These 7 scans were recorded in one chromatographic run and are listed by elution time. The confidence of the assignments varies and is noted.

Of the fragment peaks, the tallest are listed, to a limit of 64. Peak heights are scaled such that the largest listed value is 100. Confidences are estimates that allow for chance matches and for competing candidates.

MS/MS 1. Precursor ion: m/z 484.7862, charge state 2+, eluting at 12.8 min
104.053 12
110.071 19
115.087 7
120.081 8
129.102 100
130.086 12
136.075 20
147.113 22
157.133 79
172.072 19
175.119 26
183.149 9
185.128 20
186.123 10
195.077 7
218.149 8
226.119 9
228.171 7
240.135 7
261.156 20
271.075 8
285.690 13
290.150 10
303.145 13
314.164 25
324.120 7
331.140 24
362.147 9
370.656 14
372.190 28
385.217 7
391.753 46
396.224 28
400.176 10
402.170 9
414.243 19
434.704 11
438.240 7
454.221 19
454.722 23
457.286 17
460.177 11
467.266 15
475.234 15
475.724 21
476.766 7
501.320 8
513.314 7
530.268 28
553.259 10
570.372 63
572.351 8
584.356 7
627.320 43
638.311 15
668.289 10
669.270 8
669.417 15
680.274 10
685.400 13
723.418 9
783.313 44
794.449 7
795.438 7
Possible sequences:
* GEIRVPAAR (fairly confident)
Calculated monoisotopic mass: 967.5563 Da; Error: +1.6 ppm; From protein: beta-galactosidase (Amuc_0824, B2UQC2)
Peak labels: 391.753 y7 2+, 175.119 y1, 414.243 y4, 669.417 y6, 723.418 b7, 794.449 b8, 438.240 b4-H2O, 513.314 y5

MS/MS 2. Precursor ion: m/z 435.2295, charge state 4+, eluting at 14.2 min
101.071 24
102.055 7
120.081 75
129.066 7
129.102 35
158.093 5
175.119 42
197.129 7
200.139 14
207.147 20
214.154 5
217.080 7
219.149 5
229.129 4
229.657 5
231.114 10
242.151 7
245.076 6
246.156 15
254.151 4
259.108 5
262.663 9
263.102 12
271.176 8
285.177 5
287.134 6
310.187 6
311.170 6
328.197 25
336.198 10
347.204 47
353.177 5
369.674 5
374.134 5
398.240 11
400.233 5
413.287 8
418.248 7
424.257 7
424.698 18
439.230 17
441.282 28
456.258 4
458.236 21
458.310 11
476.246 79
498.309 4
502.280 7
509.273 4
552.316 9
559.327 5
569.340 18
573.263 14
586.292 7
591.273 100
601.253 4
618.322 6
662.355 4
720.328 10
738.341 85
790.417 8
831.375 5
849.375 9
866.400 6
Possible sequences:
* VFWHGHAIGAGSGASKR (tentative)
Peak labels: 120.081 Imm-F, 175.119 y1, 790.417 y9, 158.093 y1-NH3, 219.149 a2, 662.355 y7
Likely also present: AKQIQFDETAR [z=3] - 200.139 b2, 246.156 y2, 328.197 b3, 347.204 y3, 441.282 b4, 476.246 y4, 569.340 b5, 591.273 y5, 738.341 y6, 866.400 y7

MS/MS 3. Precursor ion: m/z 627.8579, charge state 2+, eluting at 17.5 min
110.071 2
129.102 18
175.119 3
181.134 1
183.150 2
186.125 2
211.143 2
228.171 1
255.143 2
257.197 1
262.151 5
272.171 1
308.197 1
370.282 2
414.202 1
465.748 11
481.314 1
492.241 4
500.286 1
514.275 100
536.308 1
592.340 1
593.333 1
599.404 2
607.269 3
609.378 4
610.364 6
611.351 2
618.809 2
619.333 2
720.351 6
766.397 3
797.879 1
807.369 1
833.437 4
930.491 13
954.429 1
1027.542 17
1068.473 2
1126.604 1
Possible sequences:
* KVPPIIDTESR (confident)
Calculated monoisotopic mass: 1253.6980 Da; Error: +2.6 ppm; From protein: PDZ domain-containing protein (Amuc_2107, B2UPN8)
Peak labels: 514.275 y9 2+, 1027.542 y9, 930.491 y8, 465.748 y8 2+, 720.351 y6, 262.151 y2, 833.437 y7, 492.241 y4, 607.269 y5, 175.119 y1, 211.143 b2-NH3, 536.308 internal PPIID, 228.171 b2, 1126.604 y10, 308.197 b3-NH3

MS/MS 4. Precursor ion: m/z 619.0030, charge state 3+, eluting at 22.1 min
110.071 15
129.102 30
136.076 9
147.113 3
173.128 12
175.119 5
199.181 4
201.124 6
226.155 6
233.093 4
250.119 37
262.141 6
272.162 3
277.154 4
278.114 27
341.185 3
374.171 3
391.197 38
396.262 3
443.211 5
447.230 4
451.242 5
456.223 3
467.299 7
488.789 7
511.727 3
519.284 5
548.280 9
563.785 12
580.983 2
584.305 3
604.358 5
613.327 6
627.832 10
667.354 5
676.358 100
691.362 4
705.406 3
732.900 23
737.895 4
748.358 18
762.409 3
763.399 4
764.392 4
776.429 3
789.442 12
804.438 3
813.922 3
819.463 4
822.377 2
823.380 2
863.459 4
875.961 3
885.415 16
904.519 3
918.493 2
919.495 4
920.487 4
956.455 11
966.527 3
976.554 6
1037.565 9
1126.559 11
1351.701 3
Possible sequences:
* NYLIPKGLAHEATASNR (confident)
Calculated monoisotopic mass: 1853.9748 Da; Error: +6.7 ppm; From protein: Large ribosomal subunit protein bL9 (rplI, B2URE5)
Peak labels: 676.358 y13 2+, 391.197 b3, 250.119 a2, 278.114 b2, 732.900 y14 2+, 748.358 y7, 885.415 y8, 110.071 Imm-H, 789.442 y15 2+, 563.785 y11 2+, 1126.559 y11, 956.455 y9, 627.832 y12 2+, 136.076 Imm-Y, 548.280 y5, 467.299 internal PKGLA, 226.155 internal PK, 613.327 p-NH3 3+, 443.211 y8 2+, 175.119 y1, 667.354 y13-H2O 2+, 604.358 internal PKGLAH, 447.230 y4, 277.154 internal YL, 396.262 internal IPKG, 1351.701 y13, 374.171 b3-NH3, 584.305 b5-NH3, 580.983 y16 3+

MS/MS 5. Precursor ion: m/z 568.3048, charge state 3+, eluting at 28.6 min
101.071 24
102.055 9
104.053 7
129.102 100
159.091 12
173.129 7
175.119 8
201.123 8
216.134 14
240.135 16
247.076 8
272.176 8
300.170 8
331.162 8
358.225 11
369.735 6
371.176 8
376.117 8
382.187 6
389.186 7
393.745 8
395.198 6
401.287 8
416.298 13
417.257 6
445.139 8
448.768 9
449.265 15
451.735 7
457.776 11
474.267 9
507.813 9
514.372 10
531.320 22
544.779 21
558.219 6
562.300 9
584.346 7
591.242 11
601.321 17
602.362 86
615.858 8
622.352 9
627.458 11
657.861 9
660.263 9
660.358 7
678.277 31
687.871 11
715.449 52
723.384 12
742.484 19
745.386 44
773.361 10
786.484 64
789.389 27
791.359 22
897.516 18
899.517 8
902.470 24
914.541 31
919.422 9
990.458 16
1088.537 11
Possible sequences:
* EKMILWLEENGKGR (confident)
Calculated monoisotopic mass: 1701.8872 Da; Error: +3.1 ppm; From protein: Leucine--tRNA ligase (leuS, B2UM29)
Peak labels: 789.389 y7, 902.470 y8, 544.779 y9 2+, 601.321 y10 2+, 240.135 b2-H2O, 159.091 Imm-W, 723.384 y12 2+, 657.861 y11 2+, 102.055 a1, 562.300 p-H2O 3+, 371.176 b3-H2O, 175.119 y1, 389.186 b3, 451.735 y8 2+, 104.053 Imm-M, 417.257 y4, 395.198 y7 2+
Likely also present: SKDMESIQAIADRIK [z=3] - 216.134 b2, 331.162 b3, 416.298 y3, 591.242 b5, 602.362 y5, 678.277 b6, 715.449 y6, 786.484 y7, 791.359 b7, 914.541 y8, 919.422 b8, 990.458 b9

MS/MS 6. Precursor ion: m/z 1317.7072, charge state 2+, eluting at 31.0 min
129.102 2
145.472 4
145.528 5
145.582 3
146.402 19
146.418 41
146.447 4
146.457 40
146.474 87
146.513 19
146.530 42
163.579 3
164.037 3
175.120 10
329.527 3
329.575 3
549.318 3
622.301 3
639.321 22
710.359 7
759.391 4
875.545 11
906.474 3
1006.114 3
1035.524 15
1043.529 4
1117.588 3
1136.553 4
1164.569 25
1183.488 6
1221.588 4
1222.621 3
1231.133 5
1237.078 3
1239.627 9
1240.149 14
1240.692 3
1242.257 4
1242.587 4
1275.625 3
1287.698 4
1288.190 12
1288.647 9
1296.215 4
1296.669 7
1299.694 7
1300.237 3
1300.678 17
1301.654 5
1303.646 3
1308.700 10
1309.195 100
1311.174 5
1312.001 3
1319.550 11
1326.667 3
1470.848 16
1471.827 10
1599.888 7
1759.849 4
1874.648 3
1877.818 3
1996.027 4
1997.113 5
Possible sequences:
* RGPQAEAPVEEGPQLAEKVVFINR (fairly confident)
Calculated monoisotopic mass: 2633.3925 Da; Error: +2.8 ppm; From protein: Small ribosomal subunit protein uS5 (rpsE, A0A2N8I790)
Peak labels: 1309.195 p-NH3 2+, 1164.569 b11, 639.321 b6, 1470.848 y13, 1035.524 b10, 875.545 y7, 175.120 y1, 1308.700 p-H2O 2+, 1599.888 y14, 710.359 b7, 1231.133 y23-NH3 2+, 1221.588 b12, 1759.849 b17, 549.318 y4, 622.301 b6-NH3, 906.474 b9

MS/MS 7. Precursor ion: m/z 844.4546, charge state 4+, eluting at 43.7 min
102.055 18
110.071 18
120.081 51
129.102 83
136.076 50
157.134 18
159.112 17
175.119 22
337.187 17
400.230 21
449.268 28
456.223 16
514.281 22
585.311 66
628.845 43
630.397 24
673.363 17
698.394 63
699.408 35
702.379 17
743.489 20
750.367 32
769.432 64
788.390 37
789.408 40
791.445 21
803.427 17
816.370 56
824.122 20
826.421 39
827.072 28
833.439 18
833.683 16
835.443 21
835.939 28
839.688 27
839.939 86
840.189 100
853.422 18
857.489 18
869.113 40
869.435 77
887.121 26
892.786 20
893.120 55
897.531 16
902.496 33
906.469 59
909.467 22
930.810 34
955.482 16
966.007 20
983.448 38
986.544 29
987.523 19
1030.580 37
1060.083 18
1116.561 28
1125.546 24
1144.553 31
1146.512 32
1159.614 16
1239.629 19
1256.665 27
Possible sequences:
* AIQHDLLDPLSLKLLEGDFPEGTEIVVREK (fairly confident)
Calculated monoisotopic mass: 3373.8133 Da; Error: -7.1 ppm; From protein: Chaperone protein ClpB (clpB, B2UQD4)
Peak labels: 840.189 p-NH3 4+, 129.102 y1-H2O, 906.469 b8, 120.081 Imm-F, 628.845 y11 2+, 788.390 y14 2+, 1030.580 y9, 986.544 b18 2+, 1256.665 y11, 630.397 y5, 909.467 y16 2+, 791.445 b7, 966.007 y17 2+, 743.489 y6, 1060.083 b19 2+, 110.071 Imm-H, 102.055 Imm-E, 157.134 a2, 702.379 y12 2+, 1159.614 y10
Likely also present: VFTAQELIPGLSMYNGDTYSAQK [z=3] - 789.408 b7, 902.496 b8, 983.448 y9, 1146.512 y10

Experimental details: organism=Akkermansia muciniphila ATCC BAA-835. Sample details: strain: MucT (ATCC BAA-835); material: cells; medium: basal medium; treatment: vehicle control; time: 12 h. The protein sample was treated with trypsin for digestion. Instrument = Orbitrap Exploris 480; fragmentation = HCD.